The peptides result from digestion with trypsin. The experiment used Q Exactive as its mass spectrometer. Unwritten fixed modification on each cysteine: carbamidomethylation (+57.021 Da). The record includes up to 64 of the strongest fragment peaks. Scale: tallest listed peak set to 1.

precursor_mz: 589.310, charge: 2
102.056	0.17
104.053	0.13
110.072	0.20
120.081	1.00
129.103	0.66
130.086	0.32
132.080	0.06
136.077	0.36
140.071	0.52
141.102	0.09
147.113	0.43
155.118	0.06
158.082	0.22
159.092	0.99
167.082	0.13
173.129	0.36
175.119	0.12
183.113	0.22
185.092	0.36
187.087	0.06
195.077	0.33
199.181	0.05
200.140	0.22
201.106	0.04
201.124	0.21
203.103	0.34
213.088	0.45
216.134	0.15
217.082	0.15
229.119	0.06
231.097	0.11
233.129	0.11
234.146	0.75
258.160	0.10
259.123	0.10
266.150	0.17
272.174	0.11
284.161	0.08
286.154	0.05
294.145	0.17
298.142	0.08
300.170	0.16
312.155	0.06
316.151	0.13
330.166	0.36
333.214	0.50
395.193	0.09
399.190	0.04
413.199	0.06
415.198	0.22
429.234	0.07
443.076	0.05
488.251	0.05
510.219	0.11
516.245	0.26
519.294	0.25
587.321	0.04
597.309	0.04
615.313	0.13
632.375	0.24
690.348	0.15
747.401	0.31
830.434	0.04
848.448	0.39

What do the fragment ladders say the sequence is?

A neutral mass of 1176.605 Da follows from the precursor at m/z 589.310 with charge 2+.

y series from the C-terminal end, starting value H2O + H+ (19.018):
y1 147.113: +128.095 = K
y2 234.146: +87.033 = S
y3 333.214: +99.068 = V
y4 519.294: +186.080 = W
y5 632.375: +113.081 = L/I
y6 747.401: +115.026 = D
y7 848.448: +101.047 = T
What remains between the final y ion and the whole peptide (MH+)? 329.16 = an unassigned stretch

Here is the b series, read from the N-terminus and starting from a proton (1.007):
b2 231.097: +230.090 = maybe E + T, or M + V; order not shown
b3 330.166: +99.069 = V

The steps fix <230.090>VTDLWVSK, where a mass stands for residues that they leave open. Mass does not tell L from I, so L stands for either.

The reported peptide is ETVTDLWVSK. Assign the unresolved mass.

ET accounts for the 230.090 gap (calc. 230.090).
Calculated mass 1176.603 Da; observed 1176.605 Da.

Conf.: 99%
Assignments:
ion	m/z
a1+	102.056
y1-H2O+	129.103
y1-NH3+	130.086
y1+	147.113
imm. W	159.092
int. TV-CO	173.129
int. TV-H2O	183.113
int. TV	201.124
a2+	203.103
b2-H2O+	213.088
y2-H2O+	216.134
int. TD	217.082
int. DL	229.119
b2+	231.097
y2+	234.146
int. WV-CO	258.160
int. LW-CO	272.174
int. WV	286.154
int. LW	300.170
b3-H2O+	312.155
int. VTD	316.151
b3+	330.166
y3+	333.214
b4-H2O+	413.199
int. DLW	415.198
int. VTDL	429.234
int. TDLW	516.245
y4+	519.294
y5+	632.375
y6+	747.401
y7-H2O+	830.434
y7+	848.448